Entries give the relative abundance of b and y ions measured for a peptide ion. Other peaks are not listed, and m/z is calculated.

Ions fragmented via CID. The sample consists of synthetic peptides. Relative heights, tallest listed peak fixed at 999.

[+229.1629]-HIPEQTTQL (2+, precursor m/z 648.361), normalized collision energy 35
260.16	80 = y(2)
361.21	60 = y(3)
367.23	140 = b(1)
417.74	130 = b(5)++
462.26	50 = y(4)
468.26	160 = b(6)++
480.31	969 = b(2)
518.78	160 = b(7)++
577.37	20 = b(3)
582.81	999 = b(8)++
590.31	70 = y(5)
706.41	130 = b(4)
816.41	679 = y(7)
834.47	270 = b(5)
929.49	40 = y(8)
935.51	210 = b(6)
1036.56	290 = b(7)

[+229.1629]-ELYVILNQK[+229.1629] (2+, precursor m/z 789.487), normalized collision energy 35
359.21	340 = b(1)
376.28	230 = y(1)
472.30	390 = b(2)
504.33	220 = y(2)
618.38	679 = y(3)
635.36	789 = b(3)
731.46	809 = y(4)
734.43	999 = b(4)
844.55	819 = y(5)
847.51	809 = b(5)
943.61	579 = y(6)
960.60	509 = b(6)
1074.64	220 = b(7)
1106.68	599 = y(7)
1202.70	150 = b(8)
1219.76	480 = y(8)

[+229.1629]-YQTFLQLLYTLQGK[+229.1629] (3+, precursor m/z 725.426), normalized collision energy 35
376.28	366 = y(1)
388.25	14 = y(5)++
433.30	999 = y(2)
469.78	28 = y(6)++
521.29	14 = b(2)
526.32	28 = y(7)++
561.36	703 = y(3)
582.86	14 = y(8)++
622.34	42 = b(3)
646.89	56 = y(9)++
674.44	183 = y(4)
703.43	169 = y(10)++
769.41	42 = b(4)
775.49	127 = y(5)
776.97	42 = y(11)++
882.49	56 = b(5)
891.52	14 = y(13)++
938.55	84 = y(6)
1010.55	98 = b(6)
1123.63	42 = b(7)
1236.72	70 = b(8)
1399.78	28 = b(9)

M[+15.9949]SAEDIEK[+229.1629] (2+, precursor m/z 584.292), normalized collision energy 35
235.07	140 = b(2)
306.11	70 = b(3)
376.28	460 = y(1)
435.15	160 = b(4)
467.26	20 = y(6)++
505.32	999 = y(2)
510.77	50 = y(7)++
550.18	170 = b(5)
618.40	240 = y(3)
663.27	310 = b(6)
733.43	290 = y(4)
792.31	160 = b(7)
862.47	190 = y(5)
933.51	70 = y(6)

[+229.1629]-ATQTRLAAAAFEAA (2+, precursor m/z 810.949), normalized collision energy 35
301.21	20 = b(1)
402.26	10 = b(2)
437.20	20 = y(4)
486.30	30 = b(7)++
508.24	10 = y(5)
521.81	30 = b(8)++
530.31	30 = b(3)
557.33	90 = b(9)++
579.28	40 = y(6)
592.85	130 = b(10)++
610.33	30 = y(12)++
631.36	30 = b(4)
650.31	20 = y(7)
660.85	40 = y(13)++
666.39	220 = b(11)++
721.35	30 = y(8)
730.91	969 = b(12)++
766.43	999 = b(13)++
787.46	70 = b(5)
900.55	10 = b(6)
971.58	30 = b(7)
990.54	10 = y(10)
1042.62	20 = b(8)
1091.58	30 = y(11)
1113.66	30 = b(9)
1184.69	50 = b(10)
1320.69	20 = y(13)
1331.76	20 = b(11)

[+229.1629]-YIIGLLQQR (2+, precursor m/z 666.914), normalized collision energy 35
303.18	30 = y(2)
393.23	819 = b(1)
414.26	40 = y(7)++
431.24	130 = y(3)
506.32	819 = b(2)
544.32	170 = y(4)
619.40	569 = b(3)
657.40	360 = y(5)
676.42	390 = b(4)
714.43	839 = y(6)
789.51	749 = b(5)
827.51	999 = y(7)
902.59	529 = b(6)
940.59	929 = y(8)
1030.65	320 = b(7)
1158.71	220 = b(8)

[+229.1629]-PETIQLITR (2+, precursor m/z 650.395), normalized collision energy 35
276.17	70 = y(2)
327.22	40 = b(1)
372.24	90 = y(6)++
389.25	320 = y(3)
456.27	999 = b(2)
487.29	10 = y(8)++
502.33	130 = y(4)
557.31	370 = b(3)
630.39	240 = y(5)
670.40	300 = b(4)
743.48	210 = y(6)
798.46	909 = b(5)
844.53	769 = y(7)
911.54	839 = b(6)
973.57	170 = y(8)
1024.62	549 = b(7)
1125.67	519 = b(8)

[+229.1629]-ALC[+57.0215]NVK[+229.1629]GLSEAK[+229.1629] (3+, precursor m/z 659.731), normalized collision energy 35
188.64	20 = y(1)++
301.21	230 = b(1)
376.28	280 = y(1)
414.29	230 = b(2)
447.31	779 = y(2)
572.85	989 = b(6)++
574.32	100 = b(3)
576.36	250 = y(3)
595.88	579 = y(7)++
601.36	999 = b(7)++
645.41	340 = y(8)++
663.39	120 = y(4)
688.36	170 = b(4)
701.42	390 = b(9)++
702.43	370 = y(9)++
765.94	839 = b(10)++
776.47	140 = y(5)
782.45	869 = y(10)++
787.43	310 = b(5)
801.46	200 = b(11)++
833.49	669 = y(6)
838.99	969 = y(11)++
1144.69	20 = b(6)
1190.75	60 = y(7)
1289.82	10 = y(8)
1314.80	10 = b(8)
1530.87	20 = b(10)
1601.91	10 = b(11)

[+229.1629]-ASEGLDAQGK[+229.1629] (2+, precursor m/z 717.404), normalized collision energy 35
301.21	110 = b(1)
374.21	10 = y(5)++
376.28	120 = y(1)
388.24	80 = b(2)
433.30	180 = y(2)
517.28	230 = b(3)
561.36	100 = y(3)
567.30	10 = y(9)++
574.30	120 = b(4)
632.39	999 = y(4)
687.39	260 = b(5)
747.42	190 = y(5)
802.41	929 = b(6)
860.50	60 = y(6)
873.45	120 = b(7)
917.53	310 = y(7)
1001.51	130 = b(8)
1046.57	60 = y(8)
1058.53	50 = b(9)
1133.60	180 = y(9)

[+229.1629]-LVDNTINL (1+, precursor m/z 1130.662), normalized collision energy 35
343.25	30 = b(1)
442.32	75 = b(2)
557.35	298 = b(3)
671.39	75 = b(4)
772.44	179 = b(5)
788.41	999 = y(7)
885.52	134 = b(6)
999.57	104 = b(7)

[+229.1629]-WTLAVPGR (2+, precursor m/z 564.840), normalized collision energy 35
175.12	80 = y(1)
214.63	20 = y(4)++
329.19	300 = y(3)
416.25	310 = b(1)
428.26	100 = y(4)
499.30	210 = y(5)
517.30	160 = b(2)
612.38	240 = y(6)
630.38	180 = b(3)
701.42	609 = b(4)
713.43	649 = y(7)
800.49	999 = b(5)
954.56	140 = b(7)

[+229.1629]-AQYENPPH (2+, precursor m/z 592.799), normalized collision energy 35
253.13	70 = y(2)
350.18	330 = y(3)
429.27	60 = b(2)
464.23	70 = y(4)
721.37	200 = b(4)
835.41	999 = b(5)
932.47	110 = b(6)